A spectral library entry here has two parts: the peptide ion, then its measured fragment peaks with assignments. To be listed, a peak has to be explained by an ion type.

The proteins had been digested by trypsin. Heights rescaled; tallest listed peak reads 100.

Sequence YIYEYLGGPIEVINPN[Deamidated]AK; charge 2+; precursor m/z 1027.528
129.102 8 y1-H2O
136.075 48 imm Y
218.150 23 y2
249.159 63 a2
265.118 8 internal-YE-CO
277.154 58 b2
293.112 54 internal-YE
388.186 6 internal-IYE-H2O
406.196 19 internal-IYE
412.218 8 a3
430.228 70 y4
439.255 9 internal-PIEV
440.217 28 b3
456.176 46 internal-YEY
527.245 7 y5-NH3
541.265 19 a4
544.271 52 y5
569.259 47 b4
657.355 30 y6
666.381 16 internal-PIEVIN
704.323 16 a5
732.320 14 b5
756.423 17 y7
845.404 6 b6
885.468 12 y8
1095.603 37 y10
1152.625 34 y11
1209.646 100 y12
1322.730 34 y13
1485.795 16 y14
Match confidence: 0.98